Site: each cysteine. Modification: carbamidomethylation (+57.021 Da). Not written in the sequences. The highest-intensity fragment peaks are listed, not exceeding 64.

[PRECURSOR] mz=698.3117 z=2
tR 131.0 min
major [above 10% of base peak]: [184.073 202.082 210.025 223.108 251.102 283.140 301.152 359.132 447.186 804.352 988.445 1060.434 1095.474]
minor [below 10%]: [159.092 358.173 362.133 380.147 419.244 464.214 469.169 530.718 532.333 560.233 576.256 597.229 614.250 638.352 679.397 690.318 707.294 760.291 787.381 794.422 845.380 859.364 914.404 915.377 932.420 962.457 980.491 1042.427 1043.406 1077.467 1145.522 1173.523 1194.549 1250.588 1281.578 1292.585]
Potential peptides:
1) NSVYQPFSDIFG plus a sodium ion in place of a proton (+21.982 Da), site not determined 90%
Measured neutral mass: 1394.609 Da
Marked peaks:
m/z 223.108: y2
m/z 560.233: y5
m/z 707.294: y6
m/z 804.352: y7
m/z 932.420: y8
m/z 1095.474: y9
m/z 1194.549: y10
m/z 1281.578: y11
m/z 202.082: b2
m/z 301.152: b3
m/z 464.214: b4
m/z 1060.434: b9
m/z 1173.523: b10
m/z 914.404: y8-H2O
m/z 915.377: y8-NH3
m/z 1077.467: y9-H2O
m/z 184.073: b2-H2O
m/z 283.140: b3-H2O
m/z 447.186: b4-NH3
m/z 1042.427: b9-H2O
m/z 1043.406: b9-NH3
m/z 1145.522: a10
m/z 251.102: int(D[Cation:Na]I)
m/z 469.169: int(PFSD[Cation:Na])

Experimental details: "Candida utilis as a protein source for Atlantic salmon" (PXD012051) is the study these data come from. Organism: Salmo salar. Sample details: material: blood plasma. Digestion protease: trypsin. Tandem mass spectra were obtained on Q Exactive.